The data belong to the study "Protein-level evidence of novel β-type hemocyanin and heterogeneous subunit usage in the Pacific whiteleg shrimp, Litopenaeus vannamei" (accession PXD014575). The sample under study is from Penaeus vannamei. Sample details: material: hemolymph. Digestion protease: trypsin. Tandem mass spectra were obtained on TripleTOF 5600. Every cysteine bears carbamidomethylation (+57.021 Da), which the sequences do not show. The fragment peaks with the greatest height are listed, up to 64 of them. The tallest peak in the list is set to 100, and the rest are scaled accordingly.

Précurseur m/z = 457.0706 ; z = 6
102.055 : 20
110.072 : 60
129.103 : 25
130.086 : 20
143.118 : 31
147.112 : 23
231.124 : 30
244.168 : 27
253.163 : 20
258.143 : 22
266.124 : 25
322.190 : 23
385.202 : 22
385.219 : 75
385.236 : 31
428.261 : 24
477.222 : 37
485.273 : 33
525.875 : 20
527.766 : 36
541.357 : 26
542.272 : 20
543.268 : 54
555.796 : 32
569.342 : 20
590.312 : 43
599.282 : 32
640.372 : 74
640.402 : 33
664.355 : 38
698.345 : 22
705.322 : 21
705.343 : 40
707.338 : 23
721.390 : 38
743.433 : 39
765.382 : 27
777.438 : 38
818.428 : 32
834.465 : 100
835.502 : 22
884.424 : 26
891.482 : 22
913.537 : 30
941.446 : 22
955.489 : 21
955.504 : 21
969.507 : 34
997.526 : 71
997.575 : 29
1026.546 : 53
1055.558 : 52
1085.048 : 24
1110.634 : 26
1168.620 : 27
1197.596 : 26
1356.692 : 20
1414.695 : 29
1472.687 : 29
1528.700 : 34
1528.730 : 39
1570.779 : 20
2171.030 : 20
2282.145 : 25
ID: IRDAIAHGYIVDKAGNHIDIM(ox)NER
Confidence in the match: highly likely
Close rivals: none
Mods: oxidation on M21
Formula: C117H189N37O37S
Monoisotopic mass: 2736.3766 Da
Cleavages seen: 10 of 23
Order not fixed by the main ion series: I1-D3, K13-R24
Fragment ions:
m/z 102.055: immonium E
m/z 110.072: immonium H
m/z 253.163: b2-NH3
m/z 266.124: internal-AHG
m/z 322.190: internal-IAH
m/z 385.219: b3
m/z 543.268: y14+++
m/z 555.796: b10++
m/z 569.342: b5
m/z 640.372: b6
m/z 698.345: y12-H2O++
m/z 707.338: y12++
m/z 777.438: b7
m/z 834.465: b8
m/z 997.526: b9
m/z 1085.048: y19++
m/z 1528.730: y13
m/z 2282.145: y20